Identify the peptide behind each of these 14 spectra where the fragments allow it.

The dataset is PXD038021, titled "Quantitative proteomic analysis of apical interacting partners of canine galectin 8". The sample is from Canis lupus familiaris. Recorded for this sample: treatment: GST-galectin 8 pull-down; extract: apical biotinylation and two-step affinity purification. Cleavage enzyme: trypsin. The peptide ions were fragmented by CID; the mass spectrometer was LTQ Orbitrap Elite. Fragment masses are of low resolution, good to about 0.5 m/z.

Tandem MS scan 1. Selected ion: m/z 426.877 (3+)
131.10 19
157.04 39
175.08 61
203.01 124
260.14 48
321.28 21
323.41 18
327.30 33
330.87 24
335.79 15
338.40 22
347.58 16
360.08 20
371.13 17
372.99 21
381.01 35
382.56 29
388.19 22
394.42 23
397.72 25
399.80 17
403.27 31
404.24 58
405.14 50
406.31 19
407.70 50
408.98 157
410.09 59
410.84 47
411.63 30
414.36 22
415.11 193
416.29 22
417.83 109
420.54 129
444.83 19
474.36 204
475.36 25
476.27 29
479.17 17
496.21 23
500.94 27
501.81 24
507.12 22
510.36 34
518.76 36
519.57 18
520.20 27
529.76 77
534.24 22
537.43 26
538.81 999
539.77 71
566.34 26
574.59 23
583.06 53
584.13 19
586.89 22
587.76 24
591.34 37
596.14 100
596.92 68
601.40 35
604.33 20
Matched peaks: a2 (175.08) | b2 (203.01) | y2 (260.14) | y8^2 (474.36) | y4 (476.27) | y9^2 (538.81) | y5 (591.34) | y10^2 (596.14)
Match: SDQ[Deamidated]SRLDSELK [high, 90%]
Modified residues: deamidation on Q3
Taxon: Homo sapiens

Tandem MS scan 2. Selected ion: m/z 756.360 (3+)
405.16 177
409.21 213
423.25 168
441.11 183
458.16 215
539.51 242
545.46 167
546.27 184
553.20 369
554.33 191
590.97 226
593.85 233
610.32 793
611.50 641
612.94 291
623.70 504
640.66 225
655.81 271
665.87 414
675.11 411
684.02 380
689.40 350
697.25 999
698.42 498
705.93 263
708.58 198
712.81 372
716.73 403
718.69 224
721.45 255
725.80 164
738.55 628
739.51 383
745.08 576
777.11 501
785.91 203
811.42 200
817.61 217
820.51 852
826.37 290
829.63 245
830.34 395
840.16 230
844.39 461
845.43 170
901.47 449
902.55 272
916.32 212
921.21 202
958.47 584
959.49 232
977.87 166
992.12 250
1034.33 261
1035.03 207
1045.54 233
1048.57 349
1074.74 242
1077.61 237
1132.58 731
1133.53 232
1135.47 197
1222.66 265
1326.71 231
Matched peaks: y3 (409.21) | y5 (553.20) | y6 (610.32) | y13^2 (640.66) | b14^2 (655.81) | b15^2 (684.02) | y7 or y15^2 (697.25) | y16^2 (725.80) | b17^2 (785.91) | b8 or y18-NH3^2 (817.61) | b18-H2O^2 (820.51) | y8-H2O or y18^2 (826.37) | b18^2 (829.63) | y8 (844.39) | y8 M+1 (845.43) | y9 (901.47) | y9 M+1 (902.55) | y10 (958.47) | y10 M+1 (959.49) | y22^2 (1034.33) | y11 (1045.54) | y23^2 (1077.61) | y12 (1132.58) | y12 M+1 (1133.53) | b12 (1135.47) | b13 (1222.66)
Match: ISSSK[Carbamidomethyl]GSIGGGFSSGGFSGGSFSR [very low, 35%] or ISSSK[Carbamidomethyl]GSLGGGFSSGGFSGGSFSR [very low, 35%]

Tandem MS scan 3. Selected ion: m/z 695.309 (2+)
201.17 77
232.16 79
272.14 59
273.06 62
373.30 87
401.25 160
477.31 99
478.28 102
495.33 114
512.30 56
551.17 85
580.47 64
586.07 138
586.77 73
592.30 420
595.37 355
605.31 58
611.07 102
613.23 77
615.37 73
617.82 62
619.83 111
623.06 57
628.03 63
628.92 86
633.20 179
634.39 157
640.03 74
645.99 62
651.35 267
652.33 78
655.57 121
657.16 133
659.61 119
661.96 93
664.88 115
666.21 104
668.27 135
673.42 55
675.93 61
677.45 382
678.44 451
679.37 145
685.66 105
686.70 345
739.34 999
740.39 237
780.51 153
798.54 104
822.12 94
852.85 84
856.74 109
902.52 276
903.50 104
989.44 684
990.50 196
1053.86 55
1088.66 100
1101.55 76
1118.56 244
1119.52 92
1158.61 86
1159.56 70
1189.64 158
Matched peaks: b2 (201.17) | y2 (232.16) | b3 (272.14) | a4 (373.30) | b4 (401.25) | y4 (477.31) | y8^2 (495.33) | y5 (592.30) | y10^2 (595.37) | b6 (651.35) | b6 M+1 (652.33) | precursor-H2O^2 (686.70) | y6 (739.34) | y6 M+1 (740.39) | b7 (798.54) | y7 (902.52) | y7 M+1 (903.50) | y8 (989.44) | y8 M+1 (990.50) | y9-NH3 (1101.55) | y9 (1118.56) | y9 M+1 (1119.52) | b10 (1158.61) | b10 M+1 (1159.56) | y10 (1189.64)
Match: SLAESYFDC[Propionamide]AGR [moderate, 75%]

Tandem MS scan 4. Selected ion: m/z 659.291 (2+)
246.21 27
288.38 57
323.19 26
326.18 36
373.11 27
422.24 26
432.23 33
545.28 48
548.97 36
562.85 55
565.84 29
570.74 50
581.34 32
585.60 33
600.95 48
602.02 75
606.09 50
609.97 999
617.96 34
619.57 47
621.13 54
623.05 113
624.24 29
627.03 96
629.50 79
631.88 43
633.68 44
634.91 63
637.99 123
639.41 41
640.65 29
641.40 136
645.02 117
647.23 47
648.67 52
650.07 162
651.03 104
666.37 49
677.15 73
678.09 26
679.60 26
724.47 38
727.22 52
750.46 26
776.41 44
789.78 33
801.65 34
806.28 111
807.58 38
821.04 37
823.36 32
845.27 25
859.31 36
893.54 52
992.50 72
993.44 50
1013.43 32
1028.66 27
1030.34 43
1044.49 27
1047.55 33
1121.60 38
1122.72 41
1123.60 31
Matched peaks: y2 (246.21) | b3 (326.18) | y4 (432.23) | y5 (606.09) | y11^2 (609.97) | b6-H2O (623.05) | b6-H2O M+1 (624.24) | b6 (641.40) | precursor-H2O^2 (650.07) | y6 (677.15) | y6 M+1 (678.09) | y7 (806.28) | y9 (992.50) | y9 M+1 (993.44)
Match: VPEGEEAC[Propionamide]GEAR [high, 90%]
Modified residues: propionamide on C8
Taxon: Canis lupus

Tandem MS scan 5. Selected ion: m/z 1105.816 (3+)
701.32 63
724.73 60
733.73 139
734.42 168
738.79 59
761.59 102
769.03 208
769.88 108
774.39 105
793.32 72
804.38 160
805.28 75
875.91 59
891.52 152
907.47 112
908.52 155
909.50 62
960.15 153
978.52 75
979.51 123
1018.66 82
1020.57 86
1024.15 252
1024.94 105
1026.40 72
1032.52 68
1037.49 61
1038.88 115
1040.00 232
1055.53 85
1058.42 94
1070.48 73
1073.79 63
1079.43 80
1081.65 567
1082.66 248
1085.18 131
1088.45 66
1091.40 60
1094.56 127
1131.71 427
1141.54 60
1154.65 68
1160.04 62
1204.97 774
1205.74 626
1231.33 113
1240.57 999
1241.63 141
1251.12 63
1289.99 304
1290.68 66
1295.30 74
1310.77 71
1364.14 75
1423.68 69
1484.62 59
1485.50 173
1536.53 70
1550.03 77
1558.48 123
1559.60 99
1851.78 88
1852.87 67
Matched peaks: y13^2 (733.73) | y14^2 (769.03) | y15^2 (804.38) | b8-NH3 (891.52) | y8 (907.47) | b8 (908.52) | b8 M+1 (909.50) | y17^2 (960.15) | y9 (978.52) | y18^2 (1024.15) | b9-H2O (1037.49) | b9 (1055.53) | y19^2 (1081.65) | b10 (1154.65) | b21^2 or y21^2 (1204.97) | y23^2 (1289.99) | y26^2 (1484.62) | y27^2 (1558.48)
Match: TVM[Oxidation]ENFVAFVDKC[Trioxidation]C[Carbamidomethyl]AADDKEAC[Carbamidomethyl]FAVEGPK [high, 85%]
Modified residues: oxidation on M3, trioxidation on C13, carbamidomethylation on C14 and carbamidomethylation on C22
Taxon: Bos taurus

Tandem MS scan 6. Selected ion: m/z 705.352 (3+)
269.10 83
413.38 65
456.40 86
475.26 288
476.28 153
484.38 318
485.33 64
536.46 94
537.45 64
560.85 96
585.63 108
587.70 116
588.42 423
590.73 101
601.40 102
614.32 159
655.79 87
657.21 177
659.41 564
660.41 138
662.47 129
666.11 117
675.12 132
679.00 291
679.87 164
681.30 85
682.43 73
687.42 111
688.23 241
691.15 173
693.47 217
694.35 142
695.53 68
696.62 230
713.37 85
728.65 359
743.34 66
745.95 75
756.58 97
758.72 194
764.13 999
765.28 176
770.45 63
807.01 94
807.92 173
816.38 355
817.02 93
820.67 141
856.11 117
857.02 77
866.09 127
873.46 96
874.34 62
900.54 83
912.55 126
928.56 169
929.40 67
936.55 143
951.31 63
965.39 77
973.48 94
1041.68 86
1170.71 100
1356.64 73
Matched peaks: a5 (456.40) | y4 (475.26) | b5 (484.38) | b5 M+1 (485.33) | y5 (588.42) | y11^2 (601.40) | b12^2 (614.32) | y6 (659.41) | y6 M+1 (660.41) | y12^2 (666.11) | b13^2 (679.00) | b7 (713.37) | b14^2 (728.65) | y14-H2O^2 or a8 (756.58) | b15^2 (764.13) | y15-H2O^2 (807.01) | y15^2 (816.38) | b16^2 (820.67) | y18^2 (936.55) | b10 (1041.68) | b11 (1170.71) | b13 (1356.64)
Match: LEAAVTQAEQQ[Deamidated]GEVALNDAR [moderate, 75%] or LEAAVTQAEQ[Deamidated]QGEVALNDAR [very low, 20%]

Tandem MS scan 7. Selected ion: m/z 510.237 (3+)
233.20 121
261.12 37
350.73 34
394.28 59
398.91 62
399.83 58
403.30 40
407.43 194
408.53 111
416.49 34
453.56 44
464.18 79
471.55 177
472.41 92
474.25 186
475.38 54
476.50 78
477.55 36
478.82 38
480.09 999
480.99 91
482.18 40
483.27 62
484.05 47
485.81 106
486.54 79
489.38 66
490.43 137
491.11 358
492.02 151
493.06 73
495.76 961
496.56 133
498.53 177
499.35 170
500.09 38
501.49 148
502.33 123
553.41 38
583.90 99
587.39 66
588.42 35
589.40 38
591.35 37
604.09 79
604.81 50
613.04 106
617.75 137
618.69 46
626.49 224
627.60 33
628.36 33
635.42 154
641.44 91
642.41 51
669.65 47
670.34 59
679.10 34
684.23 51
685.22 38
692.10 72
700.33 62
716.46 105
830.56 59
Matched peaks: y11^2 (394.28) | b11^2 (407.43) | y14^2 (480.09) | b8 (628.36) | y10 (716.46)
Match: REGGGGGGGGAGGGGAGGAGR [low, 40%]

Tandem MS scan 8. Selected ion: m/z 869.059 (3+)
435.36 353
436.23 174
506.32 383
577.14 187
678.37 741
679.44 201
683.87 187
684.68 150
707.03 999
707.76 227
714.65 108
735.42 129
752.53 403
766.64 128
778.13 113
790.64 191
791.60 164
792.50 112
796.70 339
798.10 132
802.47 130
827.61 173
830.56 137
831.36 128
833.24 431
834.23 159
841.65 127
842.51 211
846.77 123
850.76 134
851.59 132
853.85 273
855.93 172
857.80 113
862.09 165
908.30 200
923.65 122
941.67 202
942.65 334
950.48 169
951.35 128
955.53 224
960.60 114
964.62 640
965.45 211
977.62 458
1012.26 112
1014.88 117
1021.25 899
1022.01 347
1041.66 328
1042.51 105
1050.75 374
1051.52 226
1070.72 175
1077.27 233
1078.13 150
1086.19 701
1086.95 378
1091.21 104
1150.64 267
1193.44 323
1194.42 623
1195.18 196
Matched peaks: y3 (435.36) | y4 (506.32) | y5 (577.14) | y6 (678.37) | y6 M+1 (679.44) | y12^2 (707.03) | b14^2 (752.53) | y21^3 (796.70) | y14^2 (833.24) | y15^2 (862.09) | b17-H2O^2 (955.53) | b17^2 (964.62) | y17^2 (977.62) | b18^2 (1014.88) | y18^2 (1021.25) | b19-H2O^2 (1041.66) | b19^2 (1050.75) | y19^2 (1070.72) | b20^2 (1086.19) | y20^2 (1150.64) | b11 (1193.44) | y21^2 (1194.42)
Match: AFSC[Carbamidomethyl]VSAC[Carbamidomethyl]GPRPGRC[Trioxidation]C[Carbamidomethyl]ITAAPYR [high, 90%]
Modified residues: carbamidomethylation on C4, carbamidomethylation on C8, trioxidation on C15 and carbamidomethylation on C16

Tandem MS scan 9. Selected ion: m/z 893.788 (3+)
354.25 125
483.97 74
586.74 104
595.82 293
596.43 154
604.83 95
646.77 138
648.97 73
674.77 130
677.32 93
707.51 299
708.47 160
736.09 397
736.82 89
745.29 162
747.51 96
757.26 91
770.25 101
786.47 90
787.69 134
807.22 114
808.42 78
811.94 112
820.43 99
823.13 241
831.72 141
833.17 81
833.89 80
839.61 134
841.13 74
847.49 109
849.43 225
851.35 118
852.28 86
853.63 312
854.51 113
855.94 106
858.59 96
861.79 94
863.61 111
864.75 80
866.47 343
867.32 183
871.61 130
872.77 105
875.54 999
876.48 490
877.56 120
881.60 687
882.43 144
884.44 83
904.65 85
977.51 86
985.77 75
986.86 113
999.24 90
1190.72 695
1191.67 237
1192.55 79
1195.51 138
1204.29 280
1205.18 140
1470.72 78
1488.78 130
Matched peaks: y6^2 (354.25) | y12^2 (646.77) | y6 (707.51) | y6 M+1 (708.47) | b14-H2O^2 (736.09) | b14^2 (745.29) | y16^2 (847.49) | y8-NH3 (858.59) | b8-H2O (866.47) | b8-H2O M+1 (867.32) | y8 (875.54) | y8 M+1 (876.48) | b8 (884.44) | b19-H2O^2 (977.51) | b9 (985.77) | b19^2 (986.86) | y11 (1190.72) | y11 M+1 (1191.67) | b23^2 (1204.29) | b14-H2O (1470.72) | b14 (1488.78)
Match: ERPATELSTTEATTPAM[Oxidation]PAPPLQPR as its M+1 isotope [moderate, 75%] or ERPATELSTTEATTP[Oxidation]AMPAPPLQPR as its M+1 isotope [very low, 10%]
Taxon: Canis lupus

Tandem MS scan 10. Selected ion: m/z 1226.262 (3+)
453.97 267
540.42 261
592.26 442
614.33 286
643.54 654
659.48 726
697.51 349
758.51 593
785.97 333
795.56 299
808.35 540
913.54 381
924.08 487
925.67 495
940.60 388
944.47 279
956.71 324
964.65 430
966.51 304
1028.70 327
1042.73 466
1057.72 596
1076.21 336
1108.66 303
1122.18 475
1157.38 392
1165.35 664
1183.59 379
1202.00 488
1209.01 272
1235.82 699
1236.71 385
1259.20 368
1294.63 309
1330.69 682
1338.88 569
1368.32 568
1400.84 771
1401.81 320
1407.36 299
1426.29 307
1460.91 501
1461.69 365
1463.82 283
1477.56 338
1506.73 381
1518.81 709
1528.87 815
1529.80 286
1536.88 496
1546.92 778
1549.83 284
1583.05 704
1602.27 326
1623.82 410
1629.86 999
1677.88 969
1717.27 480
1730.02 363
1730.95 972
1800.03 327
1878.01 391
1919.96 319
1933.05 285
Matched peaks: b6 (643.54) | y6 (659.48) | y7 (758.51) | y9 (944.47) | b9 (956.71) | b11 (1235.82) | b11 M+1 (1236.71) | y13 (1400.84) | y13 M+1 (1401.81) | y27^2 (1460.91) | y14 (1528.87) | y14 M+1 (1529.80) | b30^2 (1602.27) | y15 (1629.86) | b15 (1677.88) | y17 (1800.03) | b17 (1878.01)
Match: LTAEVENAKC[Trioxidation]QNSKLEAAVTQAEQQGEVALNDAR [very low, 30%]

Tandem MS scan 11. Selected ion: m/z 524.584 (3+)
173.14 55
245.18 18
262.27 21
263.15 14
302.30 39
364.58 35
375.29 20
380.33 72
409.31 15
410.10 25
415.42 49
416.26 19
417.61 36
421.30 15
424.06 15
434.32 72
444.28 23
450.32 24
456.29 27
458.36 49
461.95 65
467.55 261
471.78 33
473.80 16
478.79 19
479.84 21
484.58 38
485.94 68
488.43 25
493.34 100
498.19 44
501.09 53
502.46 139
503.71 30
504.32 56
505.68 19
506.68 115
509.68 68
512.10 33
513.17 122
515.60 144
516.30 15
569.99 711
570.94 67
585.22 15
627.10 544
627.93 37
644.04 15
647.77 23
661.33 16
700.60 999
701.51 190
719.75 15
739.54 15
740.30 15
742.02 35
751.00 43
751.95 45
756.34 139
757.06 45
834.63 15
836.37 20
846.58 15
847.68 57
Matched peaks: b2 (173.14) | b4 (434.32) | y11^3 (467.55) | y7^2 (485.94) | b5-H2O (513.17) | y9^2 (569.99) | y10^2 (627.10) | y11^2 (700.60) | y12^2 (751.00)
Match: ATFNPAQDQC[Propionamide]HIR [moderate, 65%]

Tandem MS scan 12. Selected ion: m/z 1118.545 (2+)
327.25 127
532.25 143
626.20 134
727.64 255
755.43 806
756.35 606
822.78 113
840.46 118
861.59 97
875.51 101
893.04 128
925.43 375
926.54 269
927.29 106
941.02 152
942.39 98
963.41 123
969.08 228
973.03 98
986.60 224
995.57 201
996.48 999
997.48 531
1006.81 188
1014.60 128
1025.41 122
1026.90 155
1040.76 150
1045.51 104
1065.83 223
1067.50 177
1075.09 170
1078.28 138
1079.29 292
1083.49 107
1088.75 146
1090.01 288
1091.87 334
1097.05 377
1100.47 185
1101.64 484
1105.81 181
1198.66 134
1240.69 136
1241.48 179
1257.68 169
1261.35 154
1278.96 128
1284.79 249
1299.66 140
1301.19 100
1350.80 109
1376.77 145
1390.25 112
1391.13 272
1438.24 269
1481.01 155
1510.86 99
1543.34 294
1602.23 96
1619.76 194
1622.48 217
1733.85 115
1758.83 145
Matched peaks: -
Match: no confident match

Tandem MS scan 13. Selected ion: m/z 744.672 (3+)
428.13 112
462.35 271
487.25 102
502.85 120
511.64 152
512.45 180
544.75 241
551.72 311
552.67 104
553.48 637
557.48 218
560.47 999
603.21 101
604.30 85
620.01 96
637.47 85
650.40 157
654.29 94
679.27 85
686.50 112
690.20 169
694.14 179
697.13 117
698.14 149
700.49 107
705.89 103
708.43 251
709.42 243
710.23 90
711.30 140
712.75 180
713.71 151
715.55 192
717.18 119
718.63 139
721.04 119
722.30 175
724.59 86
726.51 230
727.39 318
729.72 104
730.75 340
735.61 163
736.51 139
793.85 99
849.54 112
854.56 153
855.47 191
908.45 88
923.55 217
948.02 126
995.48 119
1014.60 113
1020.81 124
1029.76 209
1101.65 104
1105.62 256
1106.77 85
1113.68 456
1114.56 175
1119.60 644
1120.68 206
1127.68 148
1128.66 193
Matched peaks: b7^2 (428.13) | y4 (553.48) | b9^2 (557.48) | y9^2 (560.47) | y5 (650.40) | y11^2 (690.20) | b7 (854.56) | b16^2 (948.02) | b8 (1014.60) | b17^2 (1029.76) | b9 (1113.68) | b9 M+1 (1114.56) | y9 (1119.60) | y9 M+1 (1120.68)
Match: HYYYAGVC[Carbamidomethyl]VPTC[Propionamide]PPNTYR [low, 55%]

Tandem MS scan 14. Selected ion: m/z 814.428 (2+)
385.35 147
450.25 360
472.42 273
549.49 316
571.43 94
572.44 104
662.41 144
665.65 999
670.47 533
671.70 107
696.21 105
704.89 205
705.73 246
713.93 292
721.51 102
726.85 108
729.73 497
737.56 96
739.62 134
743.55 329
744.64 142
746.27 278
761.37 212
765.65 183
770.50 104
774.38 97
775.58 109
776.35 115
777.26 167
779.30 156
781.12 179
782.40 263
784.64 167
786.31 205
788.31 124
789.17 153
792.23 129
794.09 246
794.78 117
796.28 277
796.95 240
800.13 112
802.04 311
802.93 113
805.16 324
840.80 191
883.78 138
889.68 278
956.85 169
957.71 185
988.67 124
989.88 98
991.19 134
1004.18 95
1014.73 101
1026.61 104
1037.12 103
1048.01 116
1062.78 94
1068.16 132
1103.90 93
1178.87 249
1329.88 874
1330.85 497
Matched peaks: y3 (450.25) | y4 (549.49) | y5 (662.41) | y11^2 (665.65) | b7-H2O (721.51) | y12^2 (729.73) | b7 (739.62) | y6 (775.58) | y13^2 (786.31) | precursor-H2O^2 (805.16) | y7 (889.68) | y8 (988.67) | b10-NH3 (1062.78) | y9 (1103.90) | b11 (1178.87) | y11 (1329.88) | y11 M+1 (1330.85)
Match: GLQPEDVNLLVTC[Propionamide]R [moderate, 70%]